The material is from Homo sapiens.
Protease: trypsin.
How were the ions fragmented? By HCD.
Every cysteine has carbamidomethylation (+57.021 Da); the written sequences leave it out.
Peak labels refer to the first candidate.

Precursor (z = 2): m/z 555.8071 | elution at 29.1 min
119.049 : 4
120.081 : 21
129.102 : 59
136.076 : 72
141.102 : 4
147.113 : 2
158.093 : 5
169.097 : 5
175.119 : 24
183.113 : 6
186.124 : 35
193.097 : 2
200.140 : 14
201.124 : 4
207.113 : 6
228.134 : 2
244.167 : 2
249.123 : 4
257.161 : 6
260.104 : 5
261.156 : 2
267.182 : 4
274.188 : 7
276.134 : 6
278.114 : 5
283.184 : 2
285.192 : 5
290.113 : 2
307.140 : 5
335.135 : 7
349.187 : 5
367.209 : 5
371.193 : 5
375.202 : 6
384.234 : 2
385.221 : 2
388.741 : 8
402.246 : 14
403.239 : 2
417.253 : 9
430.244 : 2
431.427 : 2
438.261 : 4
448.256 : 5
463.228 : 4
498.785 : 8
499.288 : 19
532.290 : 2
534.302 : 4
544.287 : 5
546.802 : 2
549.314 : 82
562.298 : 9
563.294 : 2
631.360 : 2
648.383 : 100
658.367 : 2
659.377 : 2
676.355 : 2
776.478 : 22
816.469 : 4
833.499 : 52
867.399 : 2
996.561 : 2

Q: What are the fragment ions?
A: 175.119 (y1 +R) | 274.188 (y2 +V) | 402.246 (y3 +Q) | 549.314 (y4 +F) | 648.383 (y5 +V) | 776.478 (y6 +K) | 388.741 (y6(2+)) | 833.499 (y7 +G) | 417.253 (y7(2+)) | 996.561 (y8 +Y) | 498.785 (y8(2+)) | 278.114 (b3 +GGY) | 335.135 (b4 +G) | 463.228 (b5 +K) | 562.298 (b6 +V) | 158.093 (y1-NH3) | 257.161 (y2-NH3) | 384.234 (y3-H2O) | 385.221 (y3-NH3) | 532.290 (y4-NH3) | 631.360 (y5-NH3) | 816.469 (y7-NH3) | 260.104 (b3-H2O) | 544.287 (b6-H2O) | 307.140 (a4) | 534.302 (a6) | 546.802 (precursor-H2O(2+)) | 186.124 (internal GK) | 200.140 (internal QV-CO) | 228.134 (internal QV) | 276.134 (internal FQ) | 285.192 (internal GKV) | 349.187 (internal YGK) | 375.202 (internal VFQ) | 448.256 (internal YGKV) | 120.081 (immonium F) | 136.076 (immonium Y)

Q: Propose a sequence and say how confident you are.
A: GGYGKVFQVR (confident)

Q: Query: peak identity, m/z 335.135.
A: What appears at m/z 335.135 is b4, namely the first 4 residues (GGYG), charge 1+.

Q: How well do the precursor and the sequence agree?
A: Since the calculated m/z is 555.8064, the error works out to +1.3 ppm.

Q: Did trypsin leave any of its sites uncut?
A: It contains 1, located after K5.